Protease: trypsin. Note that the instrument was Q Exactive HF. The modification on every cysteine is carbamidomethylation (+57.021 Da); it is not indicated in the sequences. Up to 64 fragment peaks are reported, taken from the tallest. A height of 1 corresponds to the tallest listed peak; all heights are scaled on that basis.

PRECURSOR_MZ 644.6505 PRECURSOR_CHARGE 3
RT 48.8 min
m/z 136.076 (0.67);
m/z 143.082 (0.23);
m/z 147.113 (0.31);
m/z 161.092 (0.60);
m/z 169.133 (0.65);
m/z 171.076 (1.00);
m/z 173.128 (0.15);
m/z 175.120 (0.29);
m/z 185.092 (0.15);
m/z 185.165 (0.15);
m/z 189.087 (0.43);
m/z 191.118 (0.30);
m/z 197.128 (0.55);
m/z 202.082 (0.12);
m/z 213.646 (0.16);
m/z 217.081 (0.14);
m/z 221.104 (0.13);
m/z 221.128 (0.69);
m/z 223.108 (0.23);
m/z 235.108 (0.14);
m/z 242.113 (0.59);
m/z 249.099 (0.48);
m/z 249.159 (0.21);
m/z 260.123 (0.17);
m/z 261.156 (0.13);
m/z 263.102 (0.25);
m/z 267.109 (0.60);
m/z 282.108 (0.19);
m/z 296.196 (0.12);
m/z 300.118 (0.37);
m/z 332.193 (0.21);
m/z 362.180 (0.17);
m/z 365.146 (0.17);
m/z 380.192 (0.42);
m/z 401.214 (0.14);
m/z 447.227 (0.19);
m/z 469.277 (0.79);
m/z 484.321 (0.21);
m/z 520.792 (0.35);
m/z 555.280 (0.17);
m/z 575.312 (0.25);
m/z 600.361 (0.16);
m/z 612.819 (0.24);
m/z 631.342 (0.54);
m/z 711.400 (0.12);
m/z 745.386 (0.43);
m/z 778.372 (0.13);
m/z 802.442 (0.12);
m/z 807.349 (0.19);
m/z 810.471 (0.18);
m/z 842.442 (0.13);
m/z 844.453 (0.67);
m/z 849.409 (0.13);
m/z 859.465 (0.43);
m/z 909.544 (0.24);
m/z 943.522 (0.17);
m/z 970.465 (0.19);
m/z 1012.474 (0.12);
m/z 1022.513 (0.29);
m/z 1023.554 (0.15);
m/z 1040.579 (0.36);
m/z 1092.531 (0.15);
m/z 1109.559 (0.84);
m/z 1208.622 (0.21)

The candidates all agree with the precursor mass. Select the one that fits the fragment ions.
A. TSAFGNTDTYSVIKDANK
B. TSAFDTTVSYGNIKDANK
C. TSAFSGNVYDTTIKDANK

B, sequence TSAFDTTVSYGNIKDANK.

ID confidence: 0.99
Ions assigned:
mz,ion
136.076,Y immonium
147.113,y1
161.092,a2
171.076,b2-H2O
189.087,b2
242.113,b3-H2O
260.123,b3
261.156,y2
332.193,y3
447.227,y4
555.280,y10²⁺
575.312,y5
802.442,y7
842.442,y8-NH3
859.465,y8
1022.513,y9
1092.531,y10-NH3
1109.559,y10
1208.622,y11
Likely also present: TFPVVNPTTGQK, 2+, precursor 644.85. Ions: y6 631.342, y7 745.386, y8 844.453, y9 943.522, y10 1040.579